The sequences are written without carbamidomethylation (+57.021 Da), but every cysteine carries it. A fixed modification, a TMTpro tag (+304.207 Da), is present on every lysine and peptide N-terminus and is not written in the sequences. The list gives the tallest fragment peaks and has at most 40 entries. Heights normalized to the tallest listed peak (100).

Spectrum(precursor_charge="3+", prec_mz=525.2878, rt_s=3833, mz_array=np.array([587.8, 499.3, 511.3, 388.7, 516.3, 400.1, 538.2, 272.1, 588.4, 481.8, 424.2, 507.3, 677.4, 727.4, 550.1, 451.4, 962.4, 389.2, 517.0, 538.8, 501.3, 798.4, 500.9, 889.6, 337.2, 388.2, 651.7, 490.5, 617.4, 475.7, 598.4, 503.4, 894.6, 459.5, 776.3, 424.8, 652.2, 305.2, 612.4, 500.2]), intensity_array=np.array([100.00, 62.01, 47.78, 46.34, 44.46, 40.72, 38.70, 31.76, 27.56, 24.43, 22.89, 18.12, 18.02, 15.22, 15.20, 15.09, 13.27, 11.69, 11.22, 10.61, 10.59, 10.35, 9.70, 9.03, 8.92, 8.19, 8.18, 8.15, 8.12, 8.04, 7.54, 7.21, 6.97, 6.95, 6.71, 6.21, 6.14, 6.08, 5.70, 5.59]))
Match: GDEAVADLVQPR - firm
Molecular formula: C61[13C]7H113N17[15N]2O23
Monoisotopic mass: 1572.8432 Da
Mass error: -1.1 ppm
Share of listed intensity explained: 58%
Bond coverage: 7 of 11
Protein: DNA primase (dnaG, A0A291Q7T4)
Location: 358-369
Neutral mass: 1572.842 Da
Interpreted peaks:
- b9^2, 587.8
- y4, 499.3
- b5^2, 388.7
- y3, 400.1
- b8^2, 538.2
- y2, 272.1
- b7^2, 481.8
- b6^2, 424.2
- b4, 677.4
- y6, 727.4
- b7, 962.4
- y7, 798.4
- b10^2, 651.7
- b5, 776.3
- y5, 612.4
- y4 isotope, 500.2

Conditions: The analysed material came from Streptomyces formicae. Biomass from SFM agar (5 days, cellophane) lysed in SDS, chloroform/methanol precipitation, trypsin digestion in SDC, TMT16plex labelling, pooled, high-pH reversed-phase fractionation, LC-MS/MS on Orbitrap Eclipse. Recorded for this sample: material: whole-cell biomass; medium: SFM agar; time: 5 days growth. Digestion was done with trypsin. Fragmentation: CID; instrument: Orbitrap Eclipse. Fragment m/z values are accurate only to about 0.5.